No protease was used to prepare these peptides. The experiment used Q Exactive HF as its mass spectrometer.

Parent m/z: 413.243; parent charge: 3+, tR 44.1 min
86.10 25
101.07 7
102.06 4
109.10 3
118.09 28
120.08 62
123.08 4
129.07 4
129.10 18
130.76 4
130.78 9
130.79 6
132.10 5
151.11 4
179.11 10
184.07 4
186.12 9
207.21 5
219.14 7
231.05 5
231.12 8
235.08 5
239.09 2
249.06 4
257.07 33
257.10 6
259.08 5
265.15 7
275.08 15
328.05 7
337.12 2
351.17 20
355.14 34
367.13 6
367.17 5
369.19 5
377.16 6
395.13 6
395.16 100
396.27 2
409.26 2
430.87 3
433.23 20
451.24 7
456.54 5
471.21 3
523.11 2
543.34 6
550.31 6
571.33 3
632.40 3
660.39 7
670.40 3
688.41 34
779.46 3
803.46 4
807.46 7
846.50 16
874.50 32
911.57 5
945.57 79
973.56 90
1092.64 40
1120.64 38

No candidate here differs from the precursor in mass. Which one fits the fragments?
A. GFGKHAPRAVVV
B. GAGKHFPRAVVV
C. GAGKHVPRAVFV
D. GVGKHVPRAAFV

C, sequence GAGKHVPRAVFV. Compare the matched b and y ions: 2 for A, 4 for B, 10 for C and 5 for D.

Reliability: confident, 99%
Annotation: 101.07 = a2; 118.09 = y1; 120.08 = immonium F; 129.07 = b2; 186.12 = int(GK); 265.15 = y2; 433.23 = b5-H2O; 451.24 = b5; 550.31 = b6; 571.33 = int(PRAVF); 688.41 = y6; 803.46 = b8; 846.50 = a9; 874.50 = b9; 945.57 = a10; 973.56 = b10; 1092.64 = y10-NH3; 1120.64 = b11